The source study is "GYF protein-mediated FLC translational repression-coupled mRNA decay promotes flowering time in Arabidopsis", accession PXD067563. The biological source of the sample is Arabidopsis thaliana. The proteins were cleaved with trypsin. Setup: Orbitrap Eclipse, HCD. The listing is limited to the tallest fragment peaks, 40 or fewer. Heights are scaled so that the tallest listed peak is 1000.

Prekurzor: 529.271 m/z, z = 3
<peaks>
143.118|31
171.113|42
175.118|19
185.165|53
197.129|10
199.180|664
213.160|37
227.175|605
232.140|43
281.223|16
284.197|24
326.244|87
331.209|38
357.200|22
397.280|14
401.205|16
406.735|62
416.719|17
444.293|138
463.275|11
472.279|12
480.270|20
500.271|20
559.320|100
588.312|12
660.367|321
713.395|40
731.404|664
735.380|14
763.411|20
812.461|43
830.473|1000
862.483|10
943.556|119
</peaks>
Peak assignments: 175.118 [y1]; 232.140 [y2]; 588.312 [y5]; 735.380 [y6]; 416.719 [y7++]
Likeliest peptide: LANAPEGTPFQDLGR - 90%
Intensity explained: 2%
Looks chimeric with: ILVATDLVGR, 2+, precursor 528.82. Ions: 227.175 [b2]; 326.244 [b3]; 331.209 [y3]; 397.280 [b4]; 444.293 [y4]; 559.320 [y5]; 660.367 [y6]; 731.404 [y7]; 830.473 [y8]; 943.556 [y9]